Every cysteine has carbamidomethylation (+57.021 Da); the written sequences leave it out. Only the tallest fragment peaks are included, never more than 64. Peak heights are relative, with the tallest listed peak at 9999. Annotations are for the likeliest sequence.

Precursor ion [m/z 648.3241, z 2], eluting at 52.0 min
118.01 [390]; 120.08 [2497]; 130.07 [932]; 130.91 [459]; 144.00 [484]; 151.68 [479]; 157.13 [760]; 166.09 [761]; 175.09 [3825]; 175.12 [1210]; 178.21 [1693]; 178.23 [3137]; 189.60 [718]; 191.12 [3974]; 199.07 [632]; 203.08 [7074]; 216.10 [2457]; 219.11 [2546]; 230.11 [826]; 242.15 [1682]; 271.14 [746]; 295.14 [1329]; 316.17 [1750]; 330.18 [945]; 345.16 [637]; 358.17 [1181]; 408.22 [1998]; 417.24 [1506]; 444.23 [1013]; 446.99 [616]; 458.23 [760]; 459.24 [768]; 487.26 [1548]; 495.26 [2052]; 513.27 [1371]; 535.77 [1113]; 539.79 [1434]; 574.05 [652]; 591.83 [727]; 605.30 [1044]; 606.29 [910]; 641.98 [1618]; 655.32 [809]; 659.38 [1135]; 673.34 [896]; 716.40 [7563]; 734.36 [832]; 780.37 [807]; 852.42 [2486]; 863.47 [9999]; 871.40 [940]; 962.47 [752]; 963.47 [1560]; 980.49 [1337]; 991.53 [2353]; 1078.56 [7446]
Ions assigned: 166.09 is y1 +F; 408.22 is y2 +K[GG]; 495.26 is y3 +S; 852.42 is y6 +TQQ; 980.49 is y7 +Q; 203.08 is b2 +MA; 316.17 is b3 +I; 444.23 is b4 +Q; 673.34 is b6 +TQ; 605.30 is y4-H2O; 606.29 is y4-NH3; 734.36 is y5-NH3; 962.47 is y7-H2O; 963.47 is y7-NH3; 655.32 is b6-H2O; 871.40 is b8-NH3; 175.09 is a2; 358.17 is internal QTQ; 458.23 is internal QSK[GG]; 120.08 is imm. F
Ranking:
1) MAIQTQQSK[GG]F [high]
Modifications: a diglycine remnant of ubiquitin on K9 | Formula: C55H90N16O18S | Theoretical neutral mass: 1294.6340 Da | Cleavages seen: 7 of 9 | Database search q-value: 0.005 | Protein match: Mitochondrial import receptor subunit TOM40 homolog (TOMM40, O96008) | Location: 176-185 | Termini: one end was not made by the enzyme

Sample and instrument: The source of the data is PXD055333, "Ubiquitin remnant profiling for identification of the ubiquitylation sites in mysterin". Sample: Homo sapiens. Sample details: strain: HEK293T; material: cells; genotype: mysterin RING finger mutant (H4014N) overexpression; extract: K-ε-GG ubiquitin remnant peptide enrichment. Proteins were proteolysed with trypsin. Mass spectrometer Orbitrap Fusion Lumos, fragmentation HCD.